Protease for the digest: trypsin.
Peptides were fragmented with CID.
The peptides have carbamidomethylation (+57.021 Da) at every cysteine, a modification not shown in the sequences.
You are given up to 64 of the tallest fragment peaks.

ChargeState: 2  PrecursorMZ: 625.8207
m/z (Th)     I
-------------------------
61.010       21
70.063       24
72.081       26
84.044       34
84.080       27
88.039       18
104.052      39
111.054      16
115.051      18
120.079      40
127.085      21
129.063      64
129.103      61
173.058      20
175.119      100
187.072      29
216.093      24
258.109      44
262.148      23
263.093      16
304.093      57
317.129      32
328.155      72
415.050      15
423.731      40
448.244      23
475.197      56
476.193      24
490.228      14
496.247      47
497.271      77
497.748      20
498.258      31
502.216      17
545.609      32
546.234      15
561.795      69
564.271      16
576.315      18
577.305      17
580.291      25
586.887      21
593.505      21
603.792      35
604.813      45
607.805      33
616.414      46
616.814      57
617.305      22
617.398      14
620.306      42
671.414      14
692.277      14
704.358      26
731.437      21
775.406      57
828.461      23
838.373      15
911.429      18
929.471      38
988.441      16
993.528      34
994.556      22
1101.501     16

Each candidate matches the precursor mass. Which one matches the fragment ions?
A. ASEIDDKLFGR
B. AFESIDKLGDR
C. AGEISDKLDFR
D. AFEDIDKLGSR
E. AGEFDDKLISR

Which one? E, AGEFDDKLISR. Counting the matched b and y ions gives 1 for A, 1 for B, 7 for C, 2 for D and 10 for E.

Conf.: 0.99
Labelled peaks:
175.119: y1
262.148: y2
616.414: y5
731.437: y6
423.731: y7++
993.528: y8
497.271: y8++
561.795: y9++
129.063: b2
258.109: b3
828.461: y7-H2O
111.054: b2-H2O
616.814: precursor-H2O++
617.305: precursor-NH3++
84.044: imm(E-H2O)
84.080: imm(K-NH3)
88.039: imm(D)
120.079: imm(F)